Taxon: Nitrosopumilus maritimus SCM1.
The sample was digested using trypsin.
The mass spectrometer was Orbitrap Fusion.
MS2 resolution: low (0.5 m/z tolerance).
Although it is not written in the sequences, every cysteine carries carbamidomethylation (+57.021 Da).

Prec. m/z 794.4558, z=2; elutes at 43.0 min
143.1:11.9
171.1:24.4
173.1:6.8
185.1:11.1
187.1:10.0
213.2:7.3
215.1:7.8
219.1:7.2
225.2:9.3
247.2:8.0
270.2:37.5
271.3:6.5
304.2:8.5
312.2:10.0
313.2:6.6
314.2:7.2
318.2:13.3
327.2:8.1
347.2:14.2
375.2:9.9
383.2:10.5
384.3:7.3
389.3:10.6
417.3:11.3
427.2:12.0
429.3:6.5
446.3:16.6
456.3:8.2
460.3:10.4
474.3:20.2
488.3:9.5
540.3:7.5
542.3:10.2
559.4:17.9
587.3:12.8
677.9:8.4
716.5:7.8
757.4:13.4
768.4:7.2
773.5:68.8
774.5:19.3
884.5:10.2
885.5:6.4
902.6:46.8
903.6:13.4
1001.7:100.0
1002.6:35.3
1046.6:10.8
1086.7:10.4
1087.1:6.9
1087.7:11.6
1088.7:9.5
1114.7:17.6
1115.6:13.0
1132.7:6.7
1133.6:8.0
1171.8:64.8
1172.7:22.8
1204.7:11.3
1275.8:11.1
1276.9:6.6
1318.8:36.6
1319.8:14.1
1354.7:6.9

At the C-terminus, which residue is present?
Lysine, written K.

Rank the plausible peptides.
1. GIVFGIVEPSEIISK - 0.99

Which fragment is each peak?
1001.7 → y9
773.5 → y7
1171.8 → y11
902.6 → y8
270.2 → b3
1318.8 → y12
1002.6 → y9 13C
171.1 → b2
1172.7 → y11 13C
474.3 → b5
774.5 → y7 13C
559.4 → a6
1114.7 → y10
446.3 → a5
347.2 → y3
1319.8 → y12 13C
903.6 → y8 13C
1115.6 → y10 13C
587.3 → b6
143.1 → a2
417.3 → b4
389.3 → a4
460.3 → y4
884.5 → y8-H2O
456.3 → b5-H2O
1354.7 → b13